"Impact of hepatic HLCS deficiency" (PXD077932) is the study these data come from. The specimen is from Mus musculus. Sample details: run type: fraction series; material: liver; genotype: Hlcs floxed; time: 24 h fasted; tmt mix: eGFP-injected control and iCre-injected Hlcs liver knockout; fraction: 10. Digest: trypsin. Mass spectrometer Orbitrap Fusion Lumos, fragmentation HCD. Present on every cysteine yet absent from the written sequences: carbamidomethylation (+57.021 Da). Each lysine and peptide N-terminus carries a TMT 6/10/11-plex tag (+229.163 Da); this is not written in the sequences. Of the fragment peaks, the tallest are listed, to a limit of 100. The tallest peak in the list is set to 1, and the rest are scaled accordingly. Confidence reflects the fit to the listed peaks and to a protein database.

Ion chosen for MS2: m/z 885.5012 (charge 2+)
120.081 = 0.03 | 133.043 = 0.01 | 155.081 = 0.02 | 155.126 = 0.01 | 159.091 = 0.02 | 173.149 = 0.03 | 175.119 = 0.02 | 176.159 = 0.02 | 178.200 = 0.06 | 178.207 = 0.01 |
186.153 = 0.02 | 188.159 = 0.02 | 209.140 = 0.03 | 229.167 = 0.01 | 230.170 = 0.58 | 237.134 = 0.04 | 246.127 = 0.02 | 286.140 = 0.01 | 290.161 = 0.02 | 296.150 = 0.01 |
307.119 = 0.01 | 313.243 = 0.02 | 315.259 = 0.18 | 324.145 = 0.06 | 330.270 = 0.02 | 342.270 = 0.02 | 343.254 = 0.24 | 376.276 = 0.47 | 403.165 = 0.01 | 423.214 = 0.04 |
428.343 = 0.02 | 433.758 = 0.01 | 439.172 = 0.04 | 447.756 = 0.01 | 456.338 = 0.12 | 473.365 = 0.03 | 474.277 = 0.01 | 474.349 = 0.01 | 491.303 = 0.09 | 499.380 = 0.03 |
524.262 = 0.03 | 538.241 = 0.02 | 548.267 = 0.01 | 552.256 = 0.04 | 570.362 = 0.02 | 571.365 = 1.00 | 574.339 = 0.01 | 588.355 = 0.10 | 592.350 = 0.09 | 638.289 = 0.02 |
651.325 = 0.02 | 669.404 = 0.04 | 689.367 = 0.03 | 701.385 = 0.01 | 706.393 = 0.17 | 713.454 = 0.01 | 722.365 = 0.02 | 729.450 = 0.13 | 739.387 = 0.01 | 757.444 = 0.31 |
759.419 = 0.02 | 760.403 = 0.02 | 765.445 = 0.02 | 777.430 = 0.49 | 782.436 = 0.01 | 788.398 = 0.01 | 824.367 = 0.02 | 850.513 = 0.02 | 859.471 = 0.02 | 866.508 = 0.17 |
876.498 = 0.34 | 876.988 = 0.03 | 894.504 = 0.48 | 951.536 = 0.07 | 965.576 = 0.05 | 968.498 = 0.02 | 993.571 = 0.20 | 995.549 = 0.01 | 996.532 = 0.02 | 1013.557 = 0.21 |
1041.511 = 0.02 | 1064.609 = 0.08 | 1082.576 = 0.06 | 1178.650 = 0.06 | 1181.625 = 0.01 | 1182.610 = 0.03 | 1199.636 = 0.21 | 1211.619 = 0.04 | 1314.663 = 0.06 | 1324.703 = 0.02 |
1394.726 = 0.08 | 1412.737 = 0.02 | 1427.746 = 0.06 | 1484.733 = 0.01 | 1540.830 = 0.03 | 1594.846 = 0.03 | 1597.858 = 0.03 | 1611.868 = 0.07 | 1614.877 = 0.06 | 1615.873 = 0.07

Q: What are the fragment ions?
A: 376.276 = y1 +K, 491.303 = y2 +D, 592.350 = y3 +T, 706.393 = y4 +N, 777.430 = y5 +A, 876.498 = y6 +V, 1013.557 = y7 +H, 1199.636 = y8 +W, 1314.663 = y9 +D, 1427.746 = y10 +L, 343.254 = b1 +I, 456.338 = b2 +L, 571.365 = b3 +D, 757.444 = b4 +W, 894.504 = b5 +H, 447.756 = b5++, 993.571 = b6 +V, 1064.609 = b7 +A, 1178.650 = b8 +N, 1394.726 = b10 +TD, 474.277 = y2-NH3, 574.339 = y3-H2O, 689.367 = y4-NH3, 759.419 = y5-H2O, 760.403 = y5-NH3, 859.471 = y6-NH3, 995.549 = y7-H2O, 996.532 = y7-NH3, 1181.625 = y8-H2O, 1182.610 = y8-NH3, 315.259 = a1, 428.343 = a2, 729.450 = a4, 866.508 = a5, 965.576 = a6, 876.988 = p-NH3++, 209.140 = internal-HV-CO, 237.134 = internal-HV, 296.150 = internal-WH-CO, 324.145 = internal-WH, 423.214 = internal-WHV, 439.172 = internal-DWH, 538.241 = internal-DWHV, 552.256 = internal-LDWH, 159.091 = imm(W), 230.170 = tag ion

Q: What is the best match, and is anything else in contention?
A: ILDWHVANTDK (99%)

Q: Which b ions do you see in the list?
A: b1, b2, b3, b4, b5, b6, b7, b8 and b10.

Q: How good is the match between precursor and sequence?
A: By calculation the m/z is 885.5012, which means an error of 0.0 ppm.